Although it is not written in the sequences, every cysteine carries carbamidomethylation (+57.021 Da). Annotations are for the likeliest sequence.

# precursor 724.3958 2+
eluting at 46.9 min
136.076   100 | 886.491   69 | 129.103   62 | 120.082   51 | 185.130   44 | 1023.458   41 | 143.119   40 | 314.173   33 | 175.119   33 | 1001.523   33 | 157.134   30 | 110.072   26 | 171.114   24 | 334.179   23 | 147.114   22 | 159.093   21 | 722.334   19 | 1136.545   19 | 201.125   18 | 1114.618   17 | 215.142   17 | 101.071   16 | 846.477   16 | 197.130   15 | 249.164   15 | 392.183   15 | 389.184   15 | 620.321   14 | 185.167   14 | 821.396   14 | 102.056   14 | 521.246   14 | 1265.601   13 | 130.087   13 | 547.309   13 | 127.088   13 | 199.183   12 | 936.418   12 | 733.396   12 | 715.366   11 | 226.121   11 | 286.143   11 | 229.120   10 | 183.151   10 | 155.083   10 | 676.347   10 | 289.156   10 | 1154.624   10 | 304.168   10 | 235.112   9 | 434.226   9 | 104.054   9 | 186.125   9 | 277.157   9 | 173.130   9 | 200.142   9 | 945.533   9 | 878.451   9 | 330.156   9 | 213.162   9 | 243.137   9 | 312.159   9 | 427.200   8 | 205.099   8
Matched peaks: 147.114: y1+ +K; 434.226: y4+ +SE[Methyl]G; 547.309: y5+ +L; 676.347: y6+ +E; 886.491: y8+ +PL; 1001.523: y9+ +D; 1114.618: y10+ +L; 171.114: b2+ +VA; 334.179: b3+ +Y; 129.103: y1-H2O+; 130.087: y1-NH3+; 186.125: y2-H2O+; 143.119: a2+; 392.183: internal-YLD; 102.056: Imm-E; 136.076: Imm-Y
Interpretation: VAYLDPLELSE[Methyl]GK, probability 0.85
Modified residues: methylation on E11
Formula: C66H106N14O22
Precursor error: +11.3 ppm
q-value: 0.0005

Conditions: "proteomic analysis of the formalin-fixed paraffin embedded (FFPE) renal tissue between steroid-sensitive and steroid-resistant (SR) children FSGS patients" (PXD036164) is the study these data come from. Sample species: Homo sapiens. Experimental condition: material: kidney biopsy, formalin-fixed paraffin-embedded; clinical group: focal segmental glomerulosclerosis (children). The peptides come from proteins digested with trypsin. The spectra come from Q Exactive HF, and fragmentation was by HCD.